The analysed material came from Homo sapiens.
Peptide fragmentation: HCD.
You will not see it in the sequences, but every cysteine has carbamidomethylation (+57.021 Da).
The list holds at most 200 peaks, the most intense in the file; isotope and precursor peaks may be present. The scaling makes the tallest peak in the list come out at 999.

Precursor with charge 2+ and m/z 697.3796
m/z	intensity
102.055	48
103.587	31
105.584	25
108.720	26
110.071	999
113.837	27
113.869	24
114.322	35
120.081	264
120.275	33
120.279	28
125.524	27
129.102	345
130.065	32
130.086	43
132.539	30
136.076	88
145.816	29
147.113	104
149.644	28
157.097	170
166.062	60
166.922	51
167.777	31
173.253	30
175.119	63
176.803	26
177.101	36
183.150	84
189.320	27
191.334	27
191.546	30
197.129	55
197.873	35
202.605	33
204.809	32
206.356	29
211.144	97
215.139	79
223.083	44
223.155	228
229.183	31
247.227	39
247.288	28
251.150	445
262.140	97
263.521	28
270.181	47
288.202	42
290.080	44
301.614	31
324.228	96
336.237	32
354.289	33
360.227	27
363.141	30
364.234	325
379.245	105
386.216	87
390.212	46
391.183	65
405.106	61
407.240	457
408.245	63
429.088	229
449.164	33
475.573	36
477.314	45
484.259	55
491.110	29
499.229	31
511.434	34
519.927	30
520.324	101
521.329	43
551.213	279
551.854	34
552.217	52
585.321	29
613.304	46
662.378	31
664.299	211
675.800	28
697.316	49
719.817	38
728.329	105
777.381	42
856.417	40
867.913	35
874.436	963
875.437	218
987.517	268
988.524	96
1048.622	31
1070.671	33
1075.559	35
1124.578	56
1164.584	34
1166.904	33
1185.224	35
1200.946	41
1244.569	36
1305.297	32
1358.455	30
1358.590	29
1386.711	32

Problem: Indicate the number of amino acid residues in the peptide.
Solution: The peptide has 11 residues.

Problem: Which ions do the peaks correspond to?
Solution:
y1 147.113
y2 262.140
y3 391.183
y4 551.213
y5 664.299
y6 777.381
y7 874.436
y8 987.517
y9 1124.578
b1 157.097
b2 270.181
b3 407.240
b4 520.324
y1-NH3 130.086
y7-H2O 856.417
a1 129.102
a3 379.245
LP-CO internal 183.150
LP internal 211.144
LH-CO internal 223.155
LH internal 251.150
CE internal 290.080
LPL internal 324.228
LHL internal 364.234
CED internal 405.106
PLLC internal 484.259
PLLCE internal 613.304
PLLCED internal 728.329
immonium E 102.055
immonium H 110.071
b3 iso1 408.245
b4 iso1 521.329
y4 iso1 552.217
y7 iso1 875.437
y8 iso1 988.524

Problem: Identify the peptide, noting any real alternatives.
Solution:
#1 [Carbamyl]-ILHLPLLCEDK [99%]